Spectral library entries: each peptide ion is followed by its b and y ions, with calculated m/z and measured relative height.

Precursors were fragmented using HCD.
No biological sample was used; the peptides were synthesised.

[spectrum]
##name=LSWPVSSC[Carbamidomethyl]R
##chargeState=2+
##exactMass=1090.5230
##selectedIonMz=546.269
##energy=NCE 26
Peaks
[175.119,64] [y1] | [201.123,381] [b2] | [335.150,48] [y2] | [353.171,2595] [y6^2] | [387.203,270] [b3] | [422.182,206] [y3] | [446.211,3872] [y7^2] | [484.255,79] [b4]
[489.727,42] [y8^2] | [509.214,978] [y4] | [583.324,25] [b5] | [608.282,751] [y5] | [705.335,9999] [y6] | [891.414,643] [y7] | [978.446,417] [y8]

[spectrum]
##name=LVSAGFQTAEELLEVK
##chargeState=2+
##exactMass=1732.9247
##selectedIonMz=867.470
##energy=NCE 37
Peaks
[147.113,8134] [y1] | [213.160,9999] [b2] | [246.181,4836] [y2] | [300.192,3752] [b3] | [375.224,3012] [y3] | [488.308,3650] [y4] | [601.392,3054] [y5] | [730.435,2829] [y6]
[930.514,2281] [y8] | [1031.562,4409] [y9] | [1363.710,2944] [y12] | [1521.780,2517] [y14]

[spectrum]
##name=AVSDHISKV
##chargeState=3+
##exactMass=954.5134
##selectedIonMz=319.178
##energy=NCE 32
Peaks
[118.086,9999] [y1] | [171.113,3462] [b2] | [246.181,4143] [y2] | [292.182,4816] [y5^2] | [333.213,4909] [y3] | [349.695,1042] [y6^2] | [393.211,2768] [y7^2] | [446.297,3610] [y4]
[583.356,2323] [y5] | [698.383,458] [y6] | [785.415,1918] [y7]

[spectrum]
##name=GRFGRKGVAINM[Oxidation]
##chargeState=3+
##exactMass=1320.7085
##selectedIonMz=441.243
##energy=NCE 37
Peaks
[166.053,4397] [y1] | [214.130,965] [b2] | [280.096,929] [y2] | [287.664,438] [b5^2] | [351.712,353] [b6^2] | [361.198,154] [b3] | [380.222,676] [b7^2] | [418.220,282] [b4]
[429.756,2556] [b8^2] | [465.275,9999] [b9^2] | [521.817,3271] [b10^2] | [574.321,637] [b5] | [578.839,4995] [b11^2] | [759.437,162] [b7] | [858.506,138] [b8] | [929.543,333] [b9]

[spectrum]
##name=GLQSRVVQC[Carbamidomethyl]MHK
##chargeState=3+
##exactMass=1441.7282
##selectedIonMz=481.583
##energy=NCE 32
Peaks
[147.113,1393] [y1] | [171.113,1350] [b2] | [271.656,152] [b5^2] | [284.172,1329] [y2] | [415.212,431] [y3] | [529.273,152] [y8^2] | [542.305,555] [b5] | [572.789,5761] [y9^2]
[575.243,663] [y4] | [636.819,9999] [y10^2] | [641.373,600] [b6] | [703.301,777] [y5] | [740.441,425] [b7] | [802.370,425] [y6] | [868.500,141] [b8]

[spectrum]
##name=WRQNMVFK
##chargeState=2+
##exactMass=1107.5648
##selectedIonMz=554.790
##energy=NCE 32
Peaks
[147.113,6757] [y1] | [293.148,327] [b4^2] | [294.181,7817] [y2] | [343.188,608] [b2] | [358.668,1516] [b5^2] | [393.250,617] [y3] | [408.203,309] [b6^2] | [461.750,186] [y7^2]
[471.246,573] [b3] | [481.737,193] [b7^2] | [524.290,221] [y4] | [585.289,2085] [b4] | [716.330,5419] [b5] | [766.392,454] [y6] | [815.398,9999] [b6] | [962.466,4079] [b7]